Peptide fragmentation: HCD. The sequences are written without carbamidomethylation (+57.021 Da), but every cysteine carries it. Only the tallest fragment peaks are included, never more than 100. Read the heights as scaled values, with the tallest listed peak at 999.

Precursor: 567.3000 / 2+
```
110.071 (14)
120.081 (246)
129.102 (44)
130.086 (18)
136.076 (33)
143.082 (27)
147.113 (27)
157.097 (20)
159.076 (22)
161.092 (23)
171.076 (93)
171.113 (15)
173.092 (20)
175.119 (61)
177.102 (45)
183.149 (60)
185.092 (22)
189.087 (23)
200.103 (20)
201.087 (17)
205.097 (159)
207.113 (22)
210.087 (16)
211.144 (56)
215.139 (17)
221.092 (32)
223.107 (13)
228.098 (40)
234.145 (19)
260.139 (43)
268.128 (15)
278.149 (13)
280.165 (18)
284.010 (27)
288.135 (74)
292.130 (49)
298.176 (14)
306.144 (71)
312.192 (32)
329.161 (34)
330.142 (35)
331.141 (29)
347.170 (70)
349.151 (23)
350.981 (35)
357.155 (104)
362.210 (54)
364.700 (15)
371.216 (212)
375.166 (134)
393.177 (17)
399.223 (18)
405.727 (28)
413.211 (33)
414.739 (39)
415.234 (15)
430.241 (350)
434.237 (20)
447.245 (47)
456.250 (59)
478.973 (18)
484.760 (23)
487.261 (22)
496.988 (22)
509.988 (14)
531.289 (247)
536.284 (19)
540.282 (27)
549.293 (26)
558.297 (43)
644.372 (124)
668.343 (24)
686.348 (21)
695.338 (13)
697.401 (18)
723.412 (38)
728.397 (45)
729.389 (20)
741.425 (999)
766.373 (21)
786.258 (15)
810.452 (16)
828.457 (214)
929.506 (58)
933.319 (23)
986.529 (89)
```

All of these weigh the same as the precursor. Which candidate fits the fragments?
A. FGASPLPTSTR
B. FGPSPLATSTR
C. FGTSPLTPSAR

Best fit: C

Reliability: confident
Identified fragments: 175.119 (y(1)) | 430.241 (y(4)) | 531.289 (y(5)) | 644.372 (y(6)) | 741.425 (y(7)) | 371.216 (y(7)(2+)) | 828.457 (y(8)) | 929.506 (y(9)) | 986.529 (y(10)) | 205.097 (b(2)) | 306.144 (b(3)) | 393.177 (b(4)) | 413.211 (y(4)-NH3) | 723.412 (y(7)-H2O) | 362.210 (y(7)-H2O(2+)) | 810.452 (y(8)-H2O) | 405.727 (y(8)-H2O(2+)) | 456.250 (y(9)-H2O(2+)) | 484.760 (y(10)-H2O(2+)) | 288.135 (b(3)-H2O) | 375.166 (b(4)-H2O) | 686.348 (b(7)-H2O) | 177.102 (a(2)) | 278.149 (a(3)) | 558.297 (prec-H2O(2+)) | 157.097 (int(SP-CO)) | 159.076 (int(GT)) | 161.092 (int(TS-CO)) | 171.076 (int(TS-H2O)) | 183.149 (int(PL-CO)) | 185.092 (int(SP)) | 189.087 (int(TS)) | 211.144 (int(PL)) | 215.139 (int(LT)) | 280.165 (int(SPL-H2O)) | 298.176 (int(SPL)) | 312.192 (int(PLT)) | 399.223 (int(TSPL)) | 120.081 (imm F)